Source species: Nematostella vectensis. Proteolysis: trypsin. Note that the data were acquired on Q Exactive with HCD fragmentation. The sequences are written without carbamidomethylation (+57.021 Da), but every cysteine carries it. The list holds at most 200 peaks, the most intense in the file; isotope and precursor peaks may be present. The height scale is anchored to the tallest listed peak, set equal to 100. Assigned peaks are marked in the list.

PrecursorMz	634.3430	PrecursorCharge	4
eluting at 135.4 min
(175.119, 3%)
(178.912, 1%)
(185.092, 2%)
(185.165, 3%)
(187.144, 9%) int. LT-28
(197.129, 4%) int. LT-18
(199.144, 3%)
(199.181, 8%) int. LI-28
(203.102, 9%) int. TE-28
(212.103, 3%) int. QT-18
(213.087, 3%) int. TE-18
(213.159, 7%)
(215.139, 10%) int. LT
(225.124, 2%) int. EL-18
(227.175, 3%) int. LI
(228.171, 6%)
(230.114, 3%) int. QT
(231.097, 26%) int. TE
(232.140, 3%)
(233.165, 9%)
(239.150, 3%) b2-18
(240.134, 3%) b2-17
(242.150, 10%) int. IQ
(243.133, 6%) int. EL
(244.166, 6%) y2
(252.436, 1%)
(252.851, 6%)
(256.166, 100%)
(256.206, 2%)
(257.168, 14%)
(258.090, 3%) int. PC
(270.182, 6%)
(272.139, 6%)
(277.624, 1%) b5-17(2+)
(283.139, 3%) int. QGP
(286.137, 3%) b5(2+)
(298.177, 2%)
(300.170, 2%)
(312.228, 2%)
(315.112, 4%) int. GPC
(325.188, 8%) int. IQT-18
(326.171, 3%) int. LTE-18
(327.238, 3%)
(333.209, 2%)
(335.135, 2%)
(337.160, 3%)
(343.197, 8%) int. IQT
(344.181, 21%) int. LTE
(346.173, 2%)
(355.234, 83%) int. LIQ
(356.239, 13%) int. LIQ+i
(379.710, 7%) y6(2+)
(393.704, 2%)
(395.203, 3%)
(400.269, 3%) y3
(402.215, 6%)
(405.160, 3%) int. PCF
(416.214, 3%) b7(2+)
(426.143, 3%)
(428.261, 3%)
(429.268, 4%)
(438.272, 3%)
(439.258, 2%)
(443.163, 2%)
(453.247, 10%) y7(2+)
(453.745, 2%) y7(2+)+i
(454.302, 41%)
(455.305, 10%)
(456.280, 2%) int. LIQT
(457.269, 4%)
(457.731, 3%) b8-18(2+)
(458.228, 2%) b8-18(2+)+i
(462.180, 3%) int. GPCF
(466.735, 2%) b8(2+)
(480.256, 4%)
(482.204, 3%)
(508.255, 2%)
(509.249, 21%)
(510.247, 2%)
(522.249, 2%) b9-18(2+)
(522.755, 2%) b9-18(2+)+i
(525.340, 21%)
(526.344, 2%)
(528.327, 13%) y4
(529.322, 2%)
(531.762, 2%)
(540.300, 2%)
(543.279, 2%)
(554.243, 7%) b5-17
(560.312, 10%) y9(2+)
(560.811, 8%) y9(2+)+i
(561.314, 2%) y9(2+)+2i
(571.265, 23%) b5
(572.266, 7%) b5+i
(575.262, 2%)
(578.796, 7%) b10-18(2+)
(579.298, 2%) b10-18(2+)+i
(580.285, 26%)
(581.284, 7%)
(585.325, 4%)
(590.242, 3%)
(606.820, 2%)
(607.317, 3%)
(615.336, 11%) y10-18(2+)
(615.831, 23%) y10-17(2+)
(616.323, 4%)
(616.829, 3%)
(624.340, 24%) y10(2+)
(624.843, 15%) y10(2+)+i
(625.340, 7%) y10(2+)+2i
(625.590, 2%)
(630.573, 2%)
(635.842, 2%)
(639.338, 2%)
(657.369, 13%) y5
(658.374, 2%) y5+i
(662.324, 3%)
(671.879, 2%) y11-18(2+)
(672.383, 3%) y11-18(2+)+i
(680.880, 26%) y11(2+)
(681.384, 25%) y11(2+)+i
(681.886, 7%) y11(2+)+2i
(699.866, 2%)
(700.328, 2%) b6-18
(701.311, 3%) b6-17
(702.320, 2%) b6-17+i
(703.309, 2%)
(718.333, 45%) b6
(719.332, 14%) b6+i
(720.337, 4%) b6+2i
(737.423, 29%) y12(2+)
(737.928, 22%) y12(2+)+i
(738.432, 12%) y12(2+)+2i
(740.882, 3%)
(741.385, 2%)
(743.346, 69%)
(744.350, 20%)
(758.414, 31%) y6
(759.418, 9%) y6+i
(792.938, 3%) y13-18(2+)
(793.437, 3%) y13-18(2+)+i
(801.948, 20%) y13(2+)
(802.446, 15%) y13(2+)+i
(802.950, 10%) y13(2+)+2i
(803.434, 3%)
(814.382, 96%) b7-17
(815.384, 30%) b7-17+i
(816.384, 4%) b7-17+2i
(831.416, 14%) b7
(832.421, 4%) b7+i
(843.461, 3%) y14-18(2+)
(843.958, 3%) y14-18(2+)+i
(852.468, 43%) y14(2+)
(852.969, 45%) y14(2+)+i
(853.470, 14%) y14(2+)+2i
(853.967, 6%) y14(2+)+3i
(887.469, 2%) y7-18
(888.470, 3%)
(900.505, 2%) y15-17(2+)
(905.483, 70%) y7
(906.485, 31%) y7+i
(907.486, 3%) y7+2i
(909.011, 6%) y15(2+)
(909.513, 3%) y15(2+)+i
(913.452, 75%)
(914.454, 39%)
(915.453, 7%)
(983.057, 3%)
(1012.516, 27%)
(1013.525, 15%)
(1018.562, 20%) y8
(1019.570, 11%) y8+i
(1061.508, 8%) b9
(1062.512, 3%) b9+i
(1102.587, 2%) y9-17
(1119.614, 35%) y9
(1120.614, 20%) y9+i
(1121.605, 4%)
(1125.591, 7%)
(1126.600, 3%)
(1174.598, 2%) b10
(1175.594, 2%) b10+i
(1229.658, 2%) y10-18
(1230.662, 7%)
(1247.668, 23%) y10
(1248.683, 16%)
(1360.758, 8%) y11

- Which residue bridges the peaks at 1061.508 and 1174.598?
  Spacing 113.090 -> leucine or isoleucine (L/I), residue mass 113.084.

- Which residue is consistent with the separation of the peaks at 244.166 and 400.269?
  Subtraction gives 156.103, which matches the residue mass of arginine (R) (156.101).

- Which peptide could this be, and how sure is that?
  KQGPCFLTELIQTIFTEQRPK
Match confidence: confident
Other possibilities: -

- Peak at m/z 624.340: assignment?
  That peak, m/z 624.340, is y10(2+): the last 10 residues (QTIFTEQRPK), charge 2+.